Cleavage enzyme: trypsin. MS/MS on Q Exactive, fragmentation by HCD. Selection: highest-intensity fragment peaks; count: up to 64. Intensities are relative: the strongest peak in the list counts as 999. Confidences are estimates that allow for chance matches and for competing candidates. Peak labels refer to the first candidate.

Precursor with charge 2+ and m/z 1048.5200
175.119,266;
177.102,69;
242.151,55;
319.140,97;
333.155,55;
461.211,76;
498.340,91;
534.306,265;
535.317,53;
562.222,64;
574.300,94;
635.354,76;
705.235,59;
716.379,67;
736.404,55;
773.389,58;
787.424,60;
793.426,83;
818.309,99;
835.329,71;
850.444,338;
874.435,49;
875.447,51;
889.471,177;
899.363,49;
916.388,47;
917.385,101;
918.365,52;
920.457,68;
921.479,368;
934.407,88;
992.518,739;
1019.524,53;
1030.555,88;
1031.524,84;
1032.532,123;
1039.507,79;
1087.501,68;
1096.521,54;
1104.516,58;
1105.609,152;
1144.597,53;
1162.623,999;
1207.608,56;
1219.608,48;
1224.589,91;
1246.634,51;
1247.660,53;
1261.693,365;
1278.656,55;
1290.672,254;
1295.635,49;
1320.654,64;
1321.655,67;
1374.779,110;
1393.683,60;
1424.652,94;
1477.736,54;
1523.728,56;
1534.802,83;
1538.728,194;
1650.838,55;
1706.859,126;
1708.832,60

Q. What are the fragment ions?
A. 175.119 y1 | 534.306 y4 | 635.354 y5 | 736.404 y6 | 793.426 y7 | 850.444 y8 | 921.479 y9 | 992.518 y10 | 1105.609 y11 | 1162.623 y12 | 1261.693 y13 | 1374.779 y14 | 1534.802 y15 | 1706.859 y17 | 319.140 b3 | 562.222 b6 | 934.407 b9 | 1104.516 b11 | 705.235 b7-NH3 | 818.309 b8-NH3 | 917.385 b9-NH3 | 1087.501 b11-NH3 | 177.102 a2 | 1039.507 precursor-H2O++ | 242.151 internal-GIA | 333.155 internal-FNA

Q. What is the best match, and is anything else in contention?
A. GFNAGDC[Carbamidomethyl]LVGIAAGGTTPYVR
Probability: 0.99

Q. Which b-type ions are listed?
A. b3, b6, b9 and b11.